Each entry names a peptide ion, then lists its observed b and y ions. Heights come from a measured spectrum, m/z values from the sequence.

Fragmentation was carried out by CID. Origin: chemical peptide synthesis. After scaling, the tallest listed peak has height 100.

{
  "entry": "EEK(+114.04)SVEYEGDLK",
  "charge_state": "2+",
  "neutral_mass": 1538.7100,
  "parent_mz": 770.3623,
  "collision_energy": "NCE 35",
  "productMz": [260.197, 375.224, 408.690, 427.201, 432.245, 501.230, 561.288, 588.262, 640.768, 641.320, 687.331, 697.310, 705.841, 724.351, 816.373, 853.394, 952.462, 979.437, 1039.494, 1108.479, 1165.501, 1280.528, 1281.632, 1393.612],
  "i": [35, 4, 2, 2, 38, 30, 38, 4, 1, 58, 9, 7, 22, 77, 7, 92, 37, 4, 100, 7, 1, 16, 16, 5],
  "assignment": ["y2", "y3", "b6(2+)", "y7(2+)", "y4", "b3", "y5", "b4", "b10(2+)", "y10(2+)", "b5", "b11(2+)", "y11(2+)", "y6", "b6", "y7", "y8", "b7", "y9", "b8", "b9", "b10", "y10", "b11"]
}

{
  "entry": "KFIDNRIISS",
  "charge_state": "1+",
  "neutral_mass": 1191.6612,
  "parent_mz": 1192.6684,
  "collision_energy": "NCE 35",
  "productMz": [504.282, 575.351, 689.394, 774.426, 804.421, 887.510, 917.505, 1000.594, 1064.573, 1087.626],
  "i": [2, 2, 100, 13, 3, 4, 3, 7, 4, 12],
  "assignment": ["b4", "y5", "y6", "b6", "y7", "b7", "y8", "b8", "y9", "b9"]
}

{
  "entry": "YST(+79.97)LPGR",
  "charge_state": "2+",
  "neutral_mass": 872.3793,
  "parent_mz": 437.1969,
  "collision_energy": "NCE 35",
  "productMz": [175.119, 221.642, 232.140, 251.103, 312.149, 329.193, 355.665, 432.117, 442.277, 545.201, 623.291, 710.323],
  "i": [3, 1, 3, 24, 1, 100, 2, 4, 12, 5, 21, 13],
  "assignment": ["y1", "y4(2+)", "y2", "b2", "y5(2+)", "y3", "y6(2+)", "b3", "y4", "b4", "y5", "y6"]
}

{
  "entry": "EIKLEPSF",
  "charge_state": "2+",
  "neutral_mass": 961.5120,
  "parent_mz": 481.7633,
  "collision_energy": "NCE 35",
  "productMz": [166.086, 243.134, 253.118, 350.171, 371.229, 399.224, 592.298, 613.356, 720.393, 797.440],
  "i": [25, 2, 9, 100, 1, 4, 2, 11, 8, 8],
  "assignment": ["y1", "b2", "y2", "y3", "b3", "b7(2+)", "y5", "b5", "y6", "b7"]
}

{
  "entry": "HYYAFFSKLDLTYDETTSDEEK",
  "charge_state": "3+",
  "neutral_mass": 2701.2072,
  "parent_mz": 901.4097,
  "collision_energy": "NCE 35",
  "productMz": [301.130, 341.653, 405.198, 458.703, 464.193, 520.225, 522.751, 527.215, 535.230, 579.293, 607.257, 636.806, 659.270, 682.298, 693.348, 708.305, 715.812, 743.872, 773.326, 809.352, 825.404, 829.367, 882.917, 893.915, 916.399, 937.431, 938.395, 947.438, 997.962, 1010.965, 1044.494, 1048.486, 1053.422, 1084.500, 1092.002, 1120.018, 1149.516, 1157.578, 1201.550, 1214.037, 1216.485, 1272.605, 1278.558, 1283.081, 1317.533, 1385.689, 1430.617, 1486.737, 1545.644, 1658.728],
  "i": [16, 3, 3, 3, 5, 6, 3, 10, 13, 5, 11, 21, 8, 21, 13, 13, 6, 10, 13, 37, 15, 37, 100, 23, 6, 5, 24, 8, 5, 8, 11, 3, 31, 16, 11, 19, 19, 5, 73, 13, 37, 6, 8, 13, 29, 3, 13, 2, 11, 5],
  "assignment": ["b2", "b5(2+)", "y3", "b7(2+)", "b3", "y4", "b8(2+)", "y9(2+)", "b4", "b9(2+)", "y5", "b10(2+)", "y11(2+)", "b5", "b11(2+)", "y6", "y12(2+)", "b12(2+)", "y13(2+)", "y7", "b13(2+)", "b6", "b14(2+)", "y15(2+)", "b7", "y16(2+)", "y8", "b15(2+)", "b16(2+)", "y17(2+)", "b8", "b17(2+)", "y9", "y18(2+)", "b18(2+)", "y19(2+)", "b19(2+)", "b9", "y20(2+)", "b20(2+)", "y10", "b10", "b21(2+)", "y21(2+)", "y11", "b11", "y12", "b12", "y13", "y14"]
}

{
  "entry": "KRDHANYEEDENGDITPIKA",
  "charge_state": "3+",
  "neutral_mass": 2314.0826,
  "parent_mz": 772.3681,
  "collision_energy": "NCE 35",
  "productMz": [361.688, 400.230, 428.287, 443.220, 507.741, 529.334, 537.289, 572.263, 608.326, 629.776, 642.419, 694.297, 722.369, 751.319, 757.445, 779.829, 814.467, 837.343, 885.433, 893.885, 928.510, 944.409, 958.437, 992.935, 1014.475, 1015.951, 1049.477, 1057.552, 1143.518, 1172.579, 1258.545, 1301.622, 1430.665],
  "i": [2, 6, 17, 3, 5, 9, 2, 7, 3, 14, 9, 8, 3, 6, 3, 1, 8, 30, 9, 26, 11, 71, 15, 3, 2, 2, 100, 10, 1, 6, 2, 4, 2],
  "assignment": ["b6(2+)", "b3", "y4", "b7(2+)", "b8(2+)", "y5", "b4", "b9(2+)", "b5", "b10(2+)", "y6", "b11(2+)", "b6", "b12(2+)", "y7", "b13(2+)", "y8", "b14(2+)", "b7", "b15(2+)", "y9", "b16(2+)", "y17(2+)", "b17(2+)", "b8", "y18(2+)", "b18(2+)", "y10", "b9", "y11", "b10", "y12", "y13"]
}

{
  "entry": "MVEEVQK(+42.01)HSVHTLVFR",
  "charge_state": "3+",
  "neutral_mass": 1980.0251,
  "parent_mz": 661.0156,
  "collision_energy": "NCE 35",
  "productMz": [231.116, 318.197, 322.187, 360.159, 386.727, 421.256, 436.261, 443.721, 479.777, 489.201, 512.250, 534.340, 548.307, 555.766, 588.270, 605.300, 633.359, 635.388, 673.830, 697.389, 716.328, 724.354, 746.923, 772.446, 780.896, 811.444, 830.430, 871.515, 875.965, 886.434, 903.964, 925.500, 958.547, 1023.493, 1095.606, 1209.593],
  "i": [7, 1, 3, 6, 9, 4, 2, 2, 5, 8, 4, 6, 11, 5, 8, 4, 26, 16, 6, 16, 4, 6, 33, 16, 3, 46, 4, 5, 100, 4, 4, 28, 6, 3, 5, 3],
  "assignment": ["b2", "y5(2+)", "y2", "b3", "y6(2+)", "y3", "y7(2+)", "b7(2+)", "y8(2+)", "b4", "b8(2+)", "y4", "y9(2+)", "b9(2+)", "b5", "b10(2+)", "y10(2+)", "y5", "b11(2+)", "y11(2+)", "b6", "b12(2+)", "y12(2+)", "y6", "b13(2+)", "y13(2+)", "b14(2+)", "y7", "y14(2+)", "b7", "b15(2+)", "y15(2+)", "y8", "b8", "y9", "b10"]
}

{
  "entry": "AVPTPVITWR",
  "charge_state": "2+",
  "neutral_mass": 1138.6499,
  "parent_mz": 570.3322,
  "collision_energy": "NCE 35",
  "productMz": [386.229, 485.279, 771.451, 969.552],
  "i": [3, 100, 12, 11],
  "assignment": ["y6(2+)", "y8(2+)", "y6", "y8"]
}

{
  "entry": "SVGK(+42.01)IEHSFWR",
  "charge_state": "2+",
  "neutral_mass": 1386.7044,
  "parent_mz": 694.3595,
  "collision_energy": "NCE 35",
  "productMz": [361.198, 414.235, 487.746, 508.267, 527.319, 572.799, 595.299, 601.309, 607.304, 650.844, 656.361, 732.358, 793.420, 861.400, 880.452, 974.484, 1027.521, 1144.590, 1201.611, 1213.600],
  "i": [8, 13, 3, 11, 6, 14, 33, 100, 3, 7, 5, 41, 17, 64, 8, 57, 9, 2, 15, 10],
  "assignment": ["y2", "b4", "y7(2+)", "y3", "b5", "y8(2+)", "y4", "y9(2+)", "b10(2+)", "y10(2+)", "b6", "y5", "b7", "y6", "b8", "y7", "b9", "y8", "y9", "b10"]
}

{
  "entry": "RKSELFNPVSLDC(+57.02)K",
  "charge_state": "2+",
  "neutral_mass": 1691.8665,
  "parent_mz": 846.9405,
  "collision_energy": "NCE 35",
  "productMz": [285.203, 307.143, 422.170, 486.767, 501.278, 535.254, 536.301, 579.817, 614.362, 622.286, 636.359, 693.872, 721.355, 761.430, 768.890, 773.888, 818.408, 875.473, 932.451, 972.526, 1071.595, 1079.519, 1158.627, 1192.603, 1271.711, 1321.646, 1386.738, 1408.678, 1536.773, 1546.768],
  "i": [2, 41, 13, 1, 10, 9, 4, 2, 6, 46, 3, 18, 3, 25, 2, 9, 55, 67, 16, 3, 60, 7, 11, 9, 23, 2, 100, 4, 2, 2],
  "assignment": ["b2", "y2", "y3", "b8(2+)", "b4", "y4", "b9(2+)", "b10(2+)", "b5", "y5", "b11(2+)", "b12(2+)", "y6", "b6", "y13(2+)", "b13(2+)", "y7", "b7", "y8", "b8", "b9", "y9", "b10", "y10", "b11", "y11", "b12", "y12", "y13", "b13"]
}

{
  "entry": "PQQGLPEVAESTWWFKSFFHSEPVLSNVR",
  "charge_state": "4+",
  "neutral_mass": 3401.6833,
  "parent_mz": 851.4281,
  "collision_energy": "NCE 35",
  "productMz": [354.177, 392.737, 411.199, 428.895, 457.259, 475.262, 477.917, 500.775, 506.928, 524.283, 569.304, 588.346, 598.649, 621.336, 660.676, 687.415, 716.373, 722.702, 750.378, 756.385, 759.889, 784.468, 785.395, 801.723, 823.936, 828.410, 830.734, 873.748, 885.111, 897.470, 906.099, 913.510, 920.484, 928.126, 939.122, 942.968, 960.477, 976.817, 986.484, 990.510, 998.171, 1000.542, 1005.827, 1017.178, 1043.842, 1049.526, 1060.018, 1076.865, 1083.550, 1102.551, 1134.073, 1136.558, 1137.601, 1177.589, 1202.081, 1237.606, 1242.111, 1277.629, 1284.670, 1310.119, 1327.164, 1391.685, 1431.738, 1440.211],
  "i": [6, 2, 2, 2, 2, 4, 1, 1, 4, 11, 8, 4, 2, 3, 3, 8, 7, 5, 10, 2, 8, 43, 33, 15, 23, 11, 24, 12, 9, 15, 3, 9, 4, 6, 7, 4, 100, 6, 6, 21, 11, 22, 2, 35, 7, 12, 57, 6, 10, 5, 9, 4, 4, 19, 2, 2, 4, 4, 2, 3, 3, 1, 2, 9],
  "assignment": ["b3", "y7(2+)", "b4", "y11(3+)", "y8(2+)", "y4", "y12(3+)", "y9(2+)", "y13(3+)", "b5", "y10(2+)", "y5", "y15(3+)", "b6", "y16(3+)", "y6", "y12(2+)", "y17(3+)", "b7", "y18(3+)", "y13(2+)", "y7", "y19(3+)", "b20(3+)", "y14(2+)", "y20(3+)", "b21(3+)", "b22(3+)", "y22(3+)", "y15(2+)", "b23(3+)", "y8", "b9", "y23(3+)", "b24(3+)", "b16(2+)", "y24(3+)", "b25(3+)", "b17(2+)", "y16(2+)", "y25(3+)", "y9", "b26(3+)", "y26(3+)", "b27(3+)", "b10", "b18(2+)", "b28(3+)", "y17(2+)", "y28(3+)", "y18(2+)", "b11", "y10", "y19(2+)", "b20(2+)", "b12", "y20(2+)", "y21(2+)", "y11", "b22(2+)", "y22(2+)", "y23(2+)", "y12", "y24(2+)"]
}

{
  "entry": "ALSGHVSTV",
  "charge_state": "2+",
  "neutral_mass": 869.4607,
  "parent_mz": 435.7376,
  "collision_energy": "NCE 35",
  "productMz": [185.128, 219.134, 272.160, 306.166, 343.677, 377.198, 400.219, 405.234, 466.241, 565.309, 599.315, 652.341, 686.347, 753.389],
  "i": [27, 7, 3, 2, 4, 5, 6, 2, 3, 4, 6, 12, 100, 24],
  "assignment": ["b2", "y2", "b3", "y3", "y7(2+)", "b8(2+)", "y8(2+)", "y4", "b5", "b6", "y6", "b7", "y7", "b8"]
}

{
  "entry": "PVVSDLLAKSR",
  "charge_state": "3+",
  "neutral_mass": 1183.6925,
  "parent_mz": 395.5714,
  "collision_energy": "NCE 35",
  "productMz": [175.119, 197.128, 231.145, 262.151, 287.687, 296.197, 344.229, 401.743, 445.259, 461.283, 462.282, 494.793, 498.256, 544.327, 574.367, 611.340],
  "i": [1, 7, 2, 3, 3, 2, 15, 2, 10, 9, 3, 100, 6, 13, 2, 3],
  "assignment": ["y1", "b2", "y4(2+)", "y2", "y5(2+)", "b3", "y6(2+)", "y7(2+)", "y8(2+)", "y4", "b9(2+)", "y9(2+)", "b5", "y10(2+)", "y5", "b6"]
}